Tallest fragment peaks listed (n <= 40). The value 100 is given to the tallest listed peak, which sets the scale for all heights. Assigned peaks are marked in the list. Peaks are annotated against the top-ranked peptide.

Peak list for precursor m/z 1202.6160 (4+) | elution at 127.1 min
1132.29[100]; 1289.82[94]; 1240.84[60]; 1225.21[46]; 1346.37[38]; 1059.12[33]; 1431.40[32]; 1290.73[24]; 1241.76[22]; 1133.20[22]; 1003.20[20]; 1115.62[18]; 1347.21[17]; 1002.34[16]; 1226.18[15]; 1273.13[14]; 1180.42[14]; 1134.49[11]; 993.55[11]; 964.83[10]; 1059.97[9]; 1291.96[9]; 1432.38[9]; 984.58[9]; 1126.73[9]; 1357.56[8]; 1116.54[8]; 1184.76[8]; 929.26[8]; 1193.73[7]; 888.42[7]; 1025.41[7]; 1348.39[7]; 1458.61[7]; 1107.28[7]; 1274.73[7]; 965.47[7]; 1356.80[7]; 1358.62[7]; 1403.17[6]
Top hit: unidentified
Observed mass: 4806.435 Da

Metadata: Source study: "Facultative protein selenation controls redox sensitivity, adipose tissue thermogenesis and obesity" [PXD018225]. Species of origin: Mus musculus. Cleaved with trypsin. Spectra from LTQ Orbitrap Velos, fragmentation method CID. Low-resolution MS/MS; allow 0.5 m/z on fragment masses.